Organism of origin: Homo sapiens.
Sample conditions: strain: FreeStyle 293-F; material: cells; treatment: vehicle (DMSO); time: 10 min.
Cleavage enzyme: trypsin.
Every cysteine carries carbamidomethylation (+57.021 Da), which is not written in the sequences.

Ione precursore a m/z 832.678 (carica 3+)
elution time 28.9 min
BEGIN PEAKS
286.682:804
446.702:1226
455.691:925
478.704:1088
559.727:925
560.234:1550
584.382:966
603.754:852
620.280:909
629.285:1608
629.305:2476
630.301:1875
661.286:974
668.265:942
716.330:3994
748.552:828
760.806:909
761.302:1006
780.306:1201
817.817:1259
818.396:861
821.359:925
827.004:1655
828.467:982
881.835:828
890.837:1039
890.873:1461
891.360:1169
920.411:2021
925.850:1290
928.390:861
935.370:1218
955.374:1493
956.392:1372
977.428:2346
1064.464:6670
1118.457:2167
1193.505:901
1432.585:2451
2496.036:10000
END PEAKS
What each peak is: 559.73 is b10²⁺; 629.31 is y6; 661.29 is y13²⁺; 716.33 is y7; 780.31 is b15-NH3²⁺; 827.00 is precursor-NH3³⁺; 890.87 is b17²⁺; 920.41 is y9; 925.85 is b18-NH3²⁺; 955.37 is b9; 977.43 is y10; 1064.46 is y11; 1118.46 is b10; 1193.51 is y12; 1432.59 is b13; 2496.04 is precursor
Peptide candidates:
1. QDHPSSM(ox)GVYGQESGGFSGPGENR | 0.85
Modified residues: oxidation on M7; Molecular formula: C102H150N32O40S; Explained intensity: 62%; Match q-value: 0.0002; Protein: RNA-binding protein EWS (EWSR1, Q01844); Measured neutral mass: 2495.012 Da; Residues the ladder does not order: Q1-V9, G16-F17, G19-R24